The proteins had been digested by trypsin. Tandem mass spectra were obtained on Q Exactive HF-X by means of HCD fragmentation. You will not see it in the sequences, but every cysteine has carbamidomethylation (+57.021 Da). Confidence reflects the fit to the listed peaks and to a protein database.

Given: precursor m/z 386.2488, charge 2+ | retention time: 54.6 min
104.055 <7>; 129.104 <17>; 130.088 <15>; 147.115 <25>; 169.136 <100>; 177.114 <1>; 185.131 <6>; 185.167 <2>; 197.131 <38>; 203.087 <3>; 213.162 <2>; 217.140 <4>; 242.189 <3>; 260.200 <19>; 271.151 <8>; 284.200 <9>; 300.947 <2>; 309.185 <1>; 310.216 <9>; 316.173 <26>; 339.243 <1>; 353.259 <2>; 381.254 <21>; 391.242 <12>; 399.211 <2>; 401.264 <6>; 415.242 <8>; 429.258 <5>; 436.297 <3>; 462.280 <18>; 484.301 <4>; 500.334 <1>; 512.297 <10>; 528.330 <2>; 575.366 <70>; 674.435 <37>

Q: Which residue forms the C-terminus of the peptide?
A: The residue is lysine (K).

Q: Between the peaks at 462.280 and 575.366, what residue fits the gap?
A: The residue mass of leucine or isoleucine (L/I) is 113.084, which matches the gap of 113.086.

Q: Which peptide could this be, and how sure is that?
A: PVLAMIK
ID confidence: almost certain, 99%
Runners-up: none

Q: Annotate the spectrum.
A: imm. M at 104.055, y_1-H2O at 129.104, y_1-NH3 at 130.088, y_1 at 147.115, a_2 at 169.136, int. LA at 185.131, int. VL-CO at 185.167, b_2 at 197.131, int. AM at 203.087, int. VL at 213.162, y_2-H2O at 242.189, y_2 at 260.200, int. VLA at 284.200, b_3 at 310.216, int. LAM at 316.173, a_4 at 353.259, b_4 at 381.254, y_3 at 391.242, int. VLAM at 415.242, int. LAMI at 429.258, y_4 at 462.280, a_5 at 484.301, b_5 at 512.297, y_5 at 575.366, y_6 at 674.435

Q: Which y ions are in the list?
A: y1, y2, y3, y4, y5 and y6.

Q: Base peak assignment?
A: Ion: a_2. m/z: 169.136. Corresponds to the first 2 residues (PV), charge 1+, minus CO.

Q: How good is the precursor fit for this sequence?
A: Calc. m/z 386.2435, error +13.7 ppm.